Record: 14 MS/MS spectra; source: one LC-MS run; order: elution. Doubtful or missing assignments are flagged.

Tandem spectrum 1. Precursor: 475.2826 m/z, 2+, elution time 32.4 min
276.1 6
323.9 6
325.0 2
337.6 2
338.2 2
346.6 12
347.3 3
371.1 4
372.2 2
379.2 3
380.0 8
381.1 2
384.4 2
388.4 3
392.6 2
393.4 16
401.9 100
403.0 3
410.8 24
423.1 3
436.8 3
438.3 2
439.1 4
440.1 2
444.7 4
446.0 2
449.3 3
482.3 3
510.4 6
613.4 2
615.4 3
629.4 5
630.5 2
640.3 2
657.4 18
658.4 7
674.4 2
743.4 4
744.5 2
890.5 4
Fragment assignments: y2+ at 276.1 | b6++ at 401.9 | y3+ at 423.1 | b4-NH3+ at 510.4 | b5-NH3+ at 657.4 | b5-NH3+ 13C at 658.4 | b5+ at 674.4
Top candidate: RRTIFKE, possible

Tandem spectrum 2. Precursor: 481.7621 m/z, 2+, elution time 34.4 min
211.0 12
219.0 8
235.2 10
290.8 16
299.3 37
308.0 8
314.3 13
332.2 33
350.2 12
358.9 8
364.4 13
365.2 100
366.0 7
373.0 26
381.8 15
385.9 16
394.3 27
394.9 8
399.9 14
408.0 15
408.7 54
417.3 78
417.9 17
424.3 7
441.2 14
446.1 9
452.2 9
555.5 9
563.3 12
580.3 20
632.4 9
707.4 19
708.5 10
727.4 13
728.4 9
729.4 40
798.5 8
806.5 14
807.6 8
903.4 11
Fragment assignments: y2+ at 219.0 | b5++ at 299.3 | b7++ at 408.7 | b4-NH3+ at 424.3 | b4+ at 441.2 | b5-NH3+ at 580.3 | y5-H2O+ at 632.4 | y6+ at 707.4 | y6+ 13C at 708.5 | b6-NH3+ at 727.4 | b7-NH3+ at 798.5 | y7+ at 806.5 | y7+ 13C at 807.6
Top candidate: RVGQRFAE, probable
Theoretical neutral mass: 961.5094 Da; Bond coverage: 6 of 7; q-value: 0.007; Taxon: Schizosaccharomyces pombe

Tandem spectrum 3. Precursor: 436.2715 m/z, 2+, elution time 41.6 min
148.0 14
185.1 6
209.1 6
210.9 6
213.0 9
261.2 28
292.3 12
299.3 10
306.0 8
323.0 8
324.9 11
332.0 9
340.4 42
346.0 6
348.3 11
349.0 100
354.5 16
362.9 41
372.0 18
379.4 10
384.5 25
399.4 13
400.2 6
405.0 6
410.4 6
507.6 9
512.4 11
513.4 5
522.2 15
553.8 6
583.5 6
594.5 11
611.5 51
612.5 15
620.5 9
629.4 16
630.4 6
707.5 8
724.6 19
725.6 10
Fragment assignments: y1+ at 148.0 | y2+ at 261.2 | b6++ at 362.9 | y6++ at 379.4 | b3+ at 399.4 | b4+ at 512.4 | a5+ at 583.5 | b5-NH3+ at 594.5 | b5+ at 611.5 | y5+ at 629.4 | y5+ 13C at 630.4 | b6-NH3+ at 707.5 | b6+ at 724.6 | b6+ 13C at 725.6
Top candidate: NKRLVLE, probable
Theoretical neutral mass: 870.5287 Da; Bond coverage: 6 of 6

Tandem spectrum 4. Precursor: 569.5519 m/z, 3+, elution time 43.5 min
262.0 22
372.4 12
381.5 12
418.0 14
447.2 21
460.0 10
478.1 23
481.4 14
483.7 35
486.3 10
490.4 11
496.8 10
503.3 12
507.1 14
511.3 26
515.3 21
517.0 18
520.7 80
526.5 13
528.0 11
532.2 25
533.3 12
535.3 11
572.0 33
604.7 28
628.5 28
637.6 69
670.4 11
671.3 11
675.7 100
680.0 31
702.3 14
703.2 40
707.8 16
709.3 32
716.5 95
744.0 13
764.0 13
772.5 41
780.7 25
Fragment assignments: none made
Top candidate: no confident match

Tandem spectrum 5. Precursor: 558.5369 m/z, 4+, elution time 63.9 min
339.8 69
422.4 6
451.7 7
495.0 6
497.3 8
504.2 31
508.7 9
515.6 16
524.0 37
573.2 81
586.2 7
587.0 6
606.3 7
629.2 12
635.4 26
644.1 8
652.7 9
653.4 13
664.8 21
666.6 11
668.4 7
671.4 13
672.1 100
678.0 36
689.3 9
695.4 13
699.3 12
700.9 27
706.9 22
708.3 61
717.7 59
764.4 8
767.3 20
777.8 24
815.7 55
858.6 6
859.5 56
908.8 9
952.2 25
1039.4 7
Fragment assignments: y5++ at 339.8 | b5-H2O+ at 497.3 | y8++ at 524.0 | y14+++ at 573.2 | y15+++ at 606.3 | y10++ or b17+++ at 652.7 | y17+++ at 678.0 | b18+++ at 695.4 | b7+ at 699.3 | y18+++ at 706.9 | y11++ at 717.7 | y12++ at 767.3 | b14++ at 777.8 | y13++ at 815.7 | y15++ at 908.8 | y16++ at 952.2 | b10-NH3+ at 1039.4
Top candidate: ISQSVSPVEEEPRDVRFKE, probable
Theoretical neutral mass: 2230.1230 Da; Bond coverage: 11 of 18; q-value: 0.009; Taxon: Schizosaccharomyces pombe

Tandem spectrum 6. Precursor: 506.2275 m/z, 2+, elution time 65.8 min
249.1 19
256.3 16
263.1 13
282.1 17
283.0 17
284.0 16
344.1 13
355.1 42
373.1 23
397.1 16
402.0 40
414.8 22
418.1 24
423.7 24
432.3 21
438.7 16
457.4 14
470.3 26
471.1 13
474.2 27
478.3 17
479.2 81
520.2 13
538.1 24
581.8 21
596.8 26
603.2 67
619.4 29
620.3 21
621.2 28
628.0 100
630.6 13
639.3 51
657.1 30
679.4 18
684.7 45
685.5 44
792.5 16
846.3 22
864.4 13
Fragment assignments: y2+ at 249.1 | b4-H2O+ at 355.1 | b4+ at 373.1 | b5+ at 474.2 | y5-H2O+ at 520.2 | y5+ at 538.1 | y6+ at 639.3 | b9-H2O+ at 846.3 | b9+ at 864.4
Top candidate: (ac)-SGSVTSTTTE, probable
Theoretical neutral mass: 1010.4404 Da; Bond coverage: 4 of 9; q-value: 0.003; Taxon: Schizosaccharomyces pombe

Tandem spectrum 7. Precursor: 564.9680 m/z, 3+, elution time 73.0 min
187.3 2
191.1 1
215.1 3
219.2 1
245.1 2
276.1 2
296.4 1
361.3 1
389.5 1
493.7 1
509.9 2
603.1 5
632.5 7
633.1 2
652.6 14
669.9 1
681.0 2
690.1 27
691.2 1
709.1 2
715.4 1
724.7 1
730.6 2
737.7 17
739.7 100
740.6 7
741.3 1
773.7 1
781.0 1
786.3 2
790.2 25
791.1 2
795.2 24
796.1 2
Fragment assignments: none made
Top candidate: no confident match

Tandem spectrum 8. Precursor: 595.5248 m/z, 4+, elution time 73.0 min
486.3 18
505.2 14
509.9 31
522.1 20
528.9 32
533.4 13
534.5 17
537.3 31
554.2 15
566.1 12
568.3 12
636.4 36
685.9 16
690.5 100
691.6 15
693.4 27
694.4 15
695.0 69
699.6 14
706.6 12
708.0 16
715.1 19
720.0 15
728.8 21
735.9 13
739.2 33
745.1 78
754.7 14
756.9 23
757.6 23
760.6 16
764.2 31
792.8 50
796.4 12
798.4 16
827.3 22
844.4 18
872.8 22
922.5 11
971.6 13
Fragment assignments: y5+ at 636.4 | b6+ at 764.2 | y15++ or b15++ at 872.8
Top candidate: (ac)-MDYPSKDVEFVTTGMFIIDE, unlikely or DLGVASFHGTSTKANEKNEC(cam)DV, unlikely

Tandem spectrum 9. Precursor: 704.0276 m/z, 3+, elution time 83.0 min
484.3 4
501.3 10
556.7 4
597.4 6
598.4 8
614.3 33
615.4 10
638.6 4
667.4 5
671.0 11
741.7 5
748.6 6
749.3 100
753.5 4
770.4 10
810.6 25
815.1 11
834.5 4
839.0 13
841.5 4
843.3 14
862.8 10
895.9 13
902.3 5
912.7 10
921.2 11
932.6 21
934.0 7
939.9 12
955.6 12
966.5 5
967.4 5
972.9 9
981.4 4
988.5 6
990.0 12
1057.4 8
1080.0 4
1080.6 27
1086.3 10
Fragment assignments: none made
Top candidate: unidentified

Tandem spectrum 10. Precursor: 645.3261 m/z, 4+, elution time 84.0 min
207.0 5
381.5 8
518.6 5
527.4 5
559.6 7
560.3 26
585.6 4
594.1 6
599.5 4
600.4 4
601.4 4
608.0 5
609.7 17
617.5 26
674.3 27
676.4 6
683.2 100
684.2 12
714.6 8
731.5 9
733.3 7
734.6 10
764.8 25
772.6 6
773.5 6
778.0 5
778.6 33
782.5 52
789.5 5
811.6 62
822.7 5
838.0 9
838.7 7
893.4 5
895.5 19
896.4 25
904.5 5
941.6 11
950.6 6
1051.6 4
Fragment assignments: a2+ at 207.0 | b11++ at 608.0 | y13-H2O++ or y13-NH3++ at 674.3 | b7+ at 676.4 | y13++ at 683.2 | b21+++ at 734.6 | y14++ at 764.8 | y22+++ at 782.5 | b8+ at 789.5 | y15++ at 838.0 | y16++ at 895.5 | b9+ at 904.5 | b10+ at 1051.6
Top candidate: SFAKGQGIDFYPAGRGIGHQIMVE, probable
Theoretical neutral mass: 2577.2798 Da; Bond coverage: 7 of 23; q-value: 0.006; Taxon: Schizosaccharomyces pombe

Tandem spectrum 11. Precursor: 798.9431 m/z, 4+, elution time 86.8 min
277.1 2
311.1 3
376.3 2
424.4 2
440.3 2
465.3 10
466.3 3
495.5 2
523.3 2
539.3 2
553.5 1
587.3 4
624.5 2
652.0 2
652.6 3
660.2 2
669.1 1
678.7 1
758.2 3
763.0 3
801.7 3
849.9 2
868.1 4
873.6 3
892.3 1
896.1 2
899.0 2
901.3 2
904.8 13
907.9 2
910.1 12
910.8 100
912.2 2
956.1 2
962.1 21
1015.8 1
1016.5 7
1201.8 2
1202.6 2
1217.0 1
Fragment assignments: y2+ at 311.1 | y4+ at 465.3 | y4+ 13C at 466.3 | b23+++ at 801.7 | b26-NH3+++ or y8+ at 904.8 | y17++ at 910.1
Top candidate: ALLGFSKQISTIDGKKLKVSSSLPTQPGYE, probable
Theoretical neutral mass: 3191.7442 Da; Bond coverage: 4 of 29; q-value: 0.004; Taxon: Schizosaccharomyces pombe

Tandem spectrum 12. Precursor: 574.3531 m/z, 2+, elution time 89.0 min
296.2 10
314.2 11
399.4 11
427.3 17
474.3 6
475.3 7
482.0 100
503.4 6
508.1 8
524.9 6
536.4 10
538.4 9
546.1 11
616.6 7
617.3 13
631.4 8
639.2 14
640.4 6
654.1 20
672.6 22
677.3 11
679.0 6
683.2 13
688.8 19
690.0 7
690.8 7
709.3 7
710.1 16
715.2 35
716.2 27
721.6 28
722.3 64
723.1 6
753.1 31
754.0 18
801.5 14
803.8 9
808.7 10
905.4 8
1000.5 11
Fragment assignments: none made
Top candidate: no peptide assigned

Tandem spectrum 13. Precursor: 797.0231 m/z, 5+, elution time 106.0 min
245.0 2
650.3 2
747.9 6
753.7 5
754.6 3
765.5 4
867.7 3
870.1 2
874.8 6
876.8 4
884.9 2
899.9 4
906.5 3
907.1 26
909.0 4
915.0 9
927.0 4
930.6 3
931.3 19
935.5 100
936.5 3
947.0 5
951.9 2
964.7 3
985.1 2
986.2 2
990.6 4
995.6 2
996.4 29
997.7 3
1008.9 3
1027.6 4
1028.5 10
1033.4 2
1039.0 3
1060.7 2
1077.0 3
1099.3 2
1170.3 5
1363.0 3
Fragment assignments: y2+ at 245.0 | b8+ at 867.7 | y25+++ at 907.1 | y18++ at 964.7 | b9+ at 996.4 | y29+++ at 1039.0
Top candidate: VVLKNSIIEPGIYDLIKSAPWPKTDSSAGVDKAENPE, probable
Theoretical neutral mass: 3980.0783 Da; Bond coverage: 5 of 36; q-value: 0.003; Taxon: Schizosaccharomyces pombe

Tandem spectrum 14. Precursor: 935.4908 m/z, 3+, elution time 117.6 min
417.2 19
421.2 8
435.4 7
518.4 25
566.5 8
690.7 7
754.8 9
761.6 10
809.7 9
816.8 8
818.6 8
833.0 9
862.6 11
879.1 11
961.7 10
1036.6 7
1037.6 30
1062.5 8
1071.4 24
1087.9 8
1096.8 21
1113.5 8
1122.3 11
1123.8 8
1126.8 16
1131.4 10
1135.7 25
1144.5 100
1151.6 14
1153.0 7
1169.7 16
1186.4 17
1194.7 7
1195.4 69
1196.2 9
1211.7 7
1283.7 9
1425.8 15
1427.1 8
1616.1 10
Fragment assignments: y4+ at 417.2 | y5+ at 518.4 | b12++ at 690.7 | b13++ at 754.8 | b14-H2O++ at 809.7 | b14++ at 818.6 | b7+ at 862.6 | b19++ at 1087.9 | b20++ at 1144.5 | y11-H2O+ at 1151.6 | y11+ at 1169.7 | b21++ at 1194.7 | y13+ at 1425.8
Top candidate: FVLC(cam)TLKPGSLYQQPLNLTITPGDE, probable
Theoretical neutral mass: 2803.4466 Da; Bond coverage: 7 of 24; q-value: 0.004; Taxon: Schizosaccharomyces pombe

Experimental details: Organism of origin: Schizosaccharomyces pombe OY26. The study compares proteases alternative to trypsin (elastase, AspN, GluC, chymotrypsin, proteinase K), alone or in sequential digestion with trypsin, for protein identification and sequence coverage in fission yeast whole cell lysates. The runs deposited here are replicate digests of one lysate with AspN or GluC. enzyme=Glu-C. These are CID spectra acquired on LTQ Orbitrap Elite. MS2 resolution: low (0.5 m/z tolerance).